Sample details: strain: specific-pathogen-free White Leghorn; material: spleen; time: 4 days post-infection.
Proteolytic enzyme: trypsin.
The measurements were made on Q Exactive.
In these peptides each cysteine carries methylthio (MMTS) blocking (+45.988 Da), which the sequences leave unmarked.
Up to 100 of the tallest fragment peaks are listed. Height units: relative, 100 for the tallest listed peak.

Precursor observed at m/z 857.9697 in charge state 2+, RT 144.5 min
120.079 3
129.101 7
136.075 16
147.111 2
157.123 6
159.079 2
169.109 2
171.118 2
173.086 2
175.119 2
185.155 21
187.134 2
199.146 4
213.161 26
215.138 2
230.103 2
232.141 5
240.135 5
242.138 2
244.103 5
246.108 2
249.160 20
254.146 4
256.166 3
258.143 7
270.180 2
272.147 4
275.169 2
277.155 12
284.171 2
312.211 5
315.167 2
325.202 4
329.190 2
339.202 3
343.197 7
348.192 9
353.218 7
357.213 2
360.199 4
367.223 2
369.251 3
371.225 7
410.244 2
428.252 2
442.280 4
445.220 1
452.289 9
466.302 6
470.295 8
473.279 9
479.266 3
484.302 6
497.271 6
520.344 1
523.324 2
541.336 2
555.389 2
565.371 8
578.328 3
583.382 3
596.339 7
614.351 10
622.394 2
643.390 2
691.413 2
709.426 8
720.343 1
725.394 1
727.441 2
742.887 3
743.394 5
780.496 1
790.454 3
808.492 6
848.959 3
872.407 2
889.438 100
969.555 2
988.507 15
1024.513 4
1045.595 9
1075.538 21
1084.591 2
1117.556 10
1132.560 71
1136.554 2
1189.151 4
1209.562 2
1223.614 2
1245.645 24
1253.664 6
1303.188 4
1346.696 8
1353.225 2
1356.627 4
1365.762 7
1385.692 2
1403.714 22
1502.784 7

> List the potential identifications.
LVVGTLGSVPCAVLQGR - near certain

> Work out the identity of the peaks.
y1 (175.119); internal VV (199.146); b2 (213.161); internal TL (215.138); y2 (232.141); internal VGT-H2O (240.135); internal VVG (256.166); internal VGT (258.143); internal VVGT (357.213); y3 (360.199); b4 (369.251); y8²⁺ (445.220); b5-H2O (452.289); b5 (470.295); y4 (473.279); a6 (555.389); b6-H2O (565.371); b6 (583.382); b7-H2O (622.394); y6 (643.390); b8-H2O (709.426); b8 (727.441); y15-H2O²⁺ (742.887); b9-H2O (808.492); p-H2O²⁺ (848.959); y8-NH3 (872.407); y8 (889.438); y9 (988.507); y10 (1075.538); y11 (1132.560); y12 (1245.645); y13 (1346.696); y14-H2O (1385.692); y14 (1403.714); y15 (1502.784)
Probable co-eluting peptide: YIAIASTTVETADPEKEIKPALDLLEPIEQK/4 at m/z 857.21, with y2 (275.169); b2 (277.155); b3 (348.192); y5 (614.351); y6 (743.394); y8 (969.555); y9 (1084.591); y12 (1365.762)